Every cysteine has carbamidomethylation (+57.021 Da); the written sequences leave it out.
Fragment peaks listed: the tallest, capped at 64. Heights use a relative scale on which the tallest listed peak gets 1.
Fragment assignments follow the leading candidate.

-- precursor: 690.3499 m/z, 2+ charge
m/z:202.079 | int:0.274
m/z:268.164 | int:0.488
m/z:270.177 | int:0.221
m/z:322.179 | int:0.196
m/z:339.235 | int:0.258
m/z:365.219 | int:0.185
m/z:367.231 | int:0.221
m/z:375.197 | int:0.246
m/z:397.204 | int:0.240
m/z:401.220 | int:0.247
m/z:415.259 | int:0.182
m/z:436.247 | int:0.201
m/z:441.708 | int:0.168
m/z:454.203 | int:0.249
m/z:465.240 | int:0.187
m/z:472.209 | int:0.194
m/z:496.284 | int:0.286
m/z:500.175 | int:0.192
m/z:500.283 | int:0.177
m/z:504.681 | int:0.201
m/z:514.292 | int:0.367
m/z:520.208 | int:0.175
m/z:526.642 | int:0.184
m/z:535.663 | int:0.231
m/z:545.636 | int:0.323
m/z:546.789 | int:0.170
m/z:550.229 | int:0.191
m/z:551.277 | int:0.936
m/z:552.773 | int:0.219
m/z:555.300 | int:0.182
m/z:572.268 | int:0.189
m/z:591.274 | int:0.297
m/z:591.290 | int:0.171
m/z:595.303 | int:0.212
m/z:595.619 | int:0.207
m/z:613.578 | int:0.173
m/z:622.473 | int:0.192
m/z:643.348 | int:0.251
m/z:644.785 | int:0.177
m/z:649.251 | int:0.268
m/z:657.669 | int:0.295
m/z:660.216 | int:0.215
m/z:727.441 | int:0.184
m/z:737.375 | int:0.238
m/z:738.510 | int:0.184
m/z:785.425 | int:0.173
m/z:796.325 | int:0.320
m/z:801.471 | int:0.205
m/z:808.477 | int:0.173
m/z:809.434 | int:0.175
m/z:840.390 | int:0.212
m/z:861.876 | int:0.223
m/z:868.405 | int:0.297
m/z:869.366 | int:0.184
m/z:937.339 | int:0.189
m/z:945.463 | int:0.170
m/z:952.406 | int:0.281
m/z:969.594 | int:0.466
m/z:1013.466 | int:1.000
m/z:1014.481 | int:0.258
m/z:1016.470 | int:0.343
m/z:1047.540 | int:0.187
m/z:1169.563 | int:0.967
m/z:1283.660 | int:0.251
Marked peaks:
365.22 → y_3 +FAK
436.25 → y_4 +A
551.28 → y_5 +D
737.38 → y_6 +W
1013.47 → y_8 +FE
1169.56 → y_10 +GV
268.16 → b_3 +PLG
367.23 → b_4 +V
514.29 → b_5 +F
643.35 → b_6 +E
496.28 → b_5-H2O
339.24 → a_4
Call: PLGVFEWDAFAK [uncertain]; alternatively PIGVFEWDAFAK [uncertain]
The I/L forms fit the peaks equally well.

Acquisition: Conditions of this sample: organism: Macaca fascicularis; material: sperm. Enzyme used for proteolysis: trypsin. MS used: timsTOF Pro.